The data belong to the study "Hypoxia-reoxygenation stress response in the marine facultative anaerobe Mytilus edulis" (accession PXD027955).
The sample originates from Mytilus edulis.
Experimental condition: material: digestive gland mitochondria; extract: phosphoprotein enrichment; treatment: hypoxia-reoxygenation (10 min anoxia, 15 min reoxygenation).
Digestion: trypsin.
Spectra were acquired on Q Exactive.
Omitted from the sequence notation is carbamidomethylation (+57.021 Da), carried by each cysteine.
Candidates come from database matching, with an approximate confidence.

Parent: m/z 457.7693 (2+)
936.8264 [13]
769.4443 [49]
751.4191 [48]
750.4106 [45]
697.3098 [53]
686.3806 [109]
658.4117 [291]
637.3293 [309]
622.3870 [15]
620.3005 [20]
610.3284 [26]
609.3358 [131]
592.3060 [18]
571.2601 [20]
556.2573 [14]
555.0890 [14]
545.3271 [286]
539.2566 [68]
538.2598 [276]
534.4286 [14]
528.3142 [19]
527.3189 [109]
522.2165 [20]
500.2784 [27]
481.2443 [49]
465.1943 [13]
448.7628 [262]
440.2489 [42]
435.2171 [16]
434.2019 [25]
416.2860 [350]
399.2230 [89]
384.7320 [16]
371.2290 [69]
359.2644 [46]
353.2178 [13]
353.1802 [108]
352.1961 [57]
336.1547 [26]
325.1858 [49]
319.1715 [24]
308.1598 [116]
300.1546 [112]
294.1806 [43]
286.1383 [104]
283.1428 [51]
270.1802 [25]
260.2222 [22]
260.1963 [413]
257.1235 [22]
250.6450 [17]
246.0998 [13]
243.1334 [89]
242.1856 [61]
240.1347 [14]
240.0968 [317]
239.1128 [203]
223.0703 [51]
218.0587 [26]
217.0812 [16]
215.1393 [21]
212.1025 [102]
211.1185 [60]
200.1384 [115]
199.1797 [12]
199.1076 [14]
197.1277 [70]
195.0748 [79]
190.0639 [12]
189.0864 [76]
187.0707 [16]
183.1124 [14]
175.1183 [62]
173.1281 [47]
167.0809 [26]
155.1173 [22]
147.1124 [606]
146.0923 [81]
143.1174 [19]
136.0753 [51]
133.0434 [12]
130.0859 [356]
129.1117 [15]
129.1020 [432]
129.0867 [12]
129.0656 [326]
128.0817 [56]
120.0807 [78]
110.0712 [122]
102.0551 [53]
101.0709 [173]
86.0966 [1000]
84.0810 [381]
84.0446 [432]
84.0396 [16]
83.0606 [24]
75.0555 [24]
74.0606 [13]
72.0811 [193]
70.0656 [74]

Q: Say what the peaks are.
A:
72.08,immonium V
84.04,immonium E-H2O
84.08,immonium K-NH3
86.10,immonium L/I
101.07,a1
102.06,immonium E
129.10,y1-H2O
130.09,y1-NH3
147.11,y1
187.07,int EG
215.14,int LE-CO
239.11,b2-H2O
240.10,b2-NH3
242.19,y2-H2O
243.13,int LE
257.12,b2
260.20,y2
270.18,int GVL
286.14,int EGV
300.15,int LEG
352.20,b3-H2O
353.18,b3-NH3
359.26,y3
384.73,y7-H2O²⁺
399.22,int LEGV
416.29,y4
448.76,prec-H2O²⁺
481.24,b4-H2O
527.32,y5-H2O
538.26,b5-H2O
545.33,y5
637.33,b6-H2O
658.41,y6
750.41,b7-H2O
769.44,y7-NH3

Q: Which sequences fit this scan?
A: QQLEGVLK (prob. 99%)

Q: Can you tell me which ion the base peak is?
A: The signal at m/z 86.0966 corresponds to immonium L/I, namely the immonium ion of leucine or isoleucine.

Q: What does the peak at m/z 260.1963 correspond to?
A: m/z 260.1963 represents y2, namely the last 2 residues (LK), charge 1+.

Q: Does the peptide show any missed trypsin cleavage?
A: Count: 0.

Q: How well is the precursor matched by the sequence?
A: The calculated value is m/z 457.7689, and the resulting error is +0.8 ppm.